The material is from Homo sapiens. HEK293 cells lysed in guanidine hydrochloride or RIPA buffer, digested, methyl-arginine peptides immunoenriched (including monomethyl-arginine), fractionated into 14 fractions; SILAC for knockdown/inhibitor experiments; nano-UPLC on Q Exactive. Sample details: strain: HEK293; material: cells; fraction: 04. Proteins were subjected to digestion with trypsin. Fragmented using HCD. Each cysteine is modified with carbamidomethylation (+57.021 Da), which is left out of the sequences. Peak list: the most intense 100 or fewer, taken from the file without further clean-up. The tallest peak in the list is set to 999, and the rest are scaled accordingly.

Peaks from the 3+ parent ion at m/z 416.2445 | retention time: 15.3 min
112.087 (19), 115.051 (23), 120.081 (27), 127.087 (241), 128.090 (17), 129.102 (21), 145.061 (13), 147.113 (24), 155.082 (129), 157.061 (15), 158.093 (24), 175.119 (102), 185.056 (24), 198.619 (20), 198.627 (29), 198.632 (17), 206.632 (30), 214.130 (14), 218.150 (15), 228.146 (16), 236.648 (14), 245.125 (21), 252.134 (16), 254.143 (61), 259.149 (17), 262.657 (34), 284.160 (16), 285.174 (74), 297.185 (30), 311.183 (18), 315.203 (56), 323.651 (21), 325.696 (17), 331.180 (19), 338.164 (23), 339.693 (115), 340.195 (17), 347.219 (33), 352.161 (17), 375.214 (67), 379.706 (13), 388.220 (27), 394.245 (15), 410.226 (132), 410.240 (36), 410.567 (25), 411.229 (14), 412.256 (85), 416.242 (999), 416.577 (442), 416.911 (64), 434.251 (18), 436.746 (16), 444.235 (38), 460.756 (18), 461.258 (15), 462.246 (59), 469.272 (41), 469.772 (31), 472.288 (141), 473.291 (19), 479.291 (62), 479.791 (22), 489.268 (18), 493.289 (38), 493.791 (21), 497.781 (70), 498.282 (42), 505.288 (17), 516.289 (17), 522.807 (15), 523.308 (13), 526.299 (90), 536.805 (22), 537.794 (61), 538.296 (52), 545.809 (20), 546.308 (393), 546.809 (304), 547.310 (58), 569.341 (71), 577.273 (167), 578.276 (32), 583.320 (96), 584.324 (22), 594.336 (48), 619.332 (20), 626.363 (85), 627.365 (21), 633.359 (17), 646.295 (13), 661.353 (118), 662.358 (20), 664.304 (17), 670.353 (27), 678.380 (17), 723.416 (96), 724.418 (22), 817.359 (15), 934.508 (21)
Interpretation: RRGGPPGPPISR
Confidence: 99%
Other possibilities: none close
Mods: none; Molecular formula: C53H91N21O14; Explained intensity: 51%; Backbone bonds with an ion: 10 of 11; Source protein: Eukaryotic translation initiation factor 4 gamma 1 (EIF4G1, Q04637); Precursor neutral mass: 1245.712 Da; Order taken from the database: none
Ions assigned:
112.087  Imm-R-NH3
158.093  y1-NH3
175.119  y1
214.130  b4(2+)
236.648  y4(2+)
245.125  y2-NH3
252.134  internal GPP
254.143  b5-NH3(2+)
262.657  b5(2+)
285.174  y5(2+)
311.183  b6(2+)
331.180  b7-NH3(2+)
339.693  b7(2+)
340.195  b7(2+) M+1
379.706  b8-NH3(2+)
388.220  b8(2+)
410.226  b4-NH3
410.240  precursor-H2O(3+)
410.567  precursor-NH3(3+)
411.229  b4-NH3 M+1
416.242  precursor(3+)
416.577  precursor(3+) M+1
416.911  precursor(3+) M+2
436.746  b9(2+)
472.288  y4
473.291  y4 M+1
493.289  b10(2+)
493.791  b10(2+) M+1
536.805  b11(2+)
545.809  y11(2+)
569.341  y5
626.363  y6
627.365  y6 M+1
661.353  b7-NH3
662.358  b7-NH3 M+1
678.380  b7
723.416  y7
724.418  y7 M+1
934.508  y10